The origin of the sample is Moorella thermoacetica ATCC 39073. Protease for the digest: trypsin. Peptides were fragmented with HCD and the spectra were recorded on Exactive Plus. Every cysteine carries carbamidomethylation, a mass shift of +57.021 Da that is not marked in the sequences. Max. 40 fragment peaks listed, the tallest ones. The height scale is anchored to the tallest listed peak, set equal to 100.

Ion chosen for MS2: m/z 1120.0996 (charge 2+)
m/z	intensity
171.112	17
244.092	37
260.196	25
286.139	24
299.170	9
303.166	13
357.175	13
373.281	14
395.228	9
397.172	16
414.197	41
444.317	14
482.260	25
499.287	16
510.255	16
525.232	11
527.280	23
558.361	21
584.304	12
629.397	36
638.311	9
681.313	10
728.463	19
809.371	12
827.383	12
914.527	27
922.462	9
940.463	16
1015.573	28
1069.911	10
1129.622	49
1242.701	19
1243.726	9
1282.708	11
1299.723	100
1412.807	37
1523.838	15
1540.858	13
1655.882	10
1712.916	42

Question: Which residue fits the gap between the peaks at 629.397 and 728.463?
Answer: Peak-to-peak difference 99.066; matches valine (V), residue mass 99.068.

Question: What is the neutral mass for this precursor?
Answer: 2238.185 Da, i.e. (m/z − 1.00728) × 2.

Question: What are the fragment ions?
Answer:
171.112 b2
244.092 int. DQ
260.196 y2
286.139 b3
299.170 int. QLG
357.175 int. LDQ
373.281 y3
397.172 b4-NH3
414.197 b4
444.317 y4
499.287 a5
510.255 b5-NH3
527.280 b5
558.361 y5
584.304 b6
629.397 y6
681.313 b7-H2O
728.463 y7
809.371 b8-H2O
827.383 b8
914.527 y9
922.462 b9-H2O
940.463 b9
1015.573 y10
1129.622 y11
1242.701 y12
1282.708 y13-NH3
1299.723 y13
1412.807 y14
1523.838 y15-NH3
1540.858 y15
1655.882 y16
1712.916 y17

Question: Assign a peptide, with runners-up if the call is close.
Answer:
* GLDQLGDQLGLNTGEVANAIIK (prob. 99%)

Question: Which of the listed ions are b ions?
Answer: b2, b3, b4, b5, b6, b8 and b9.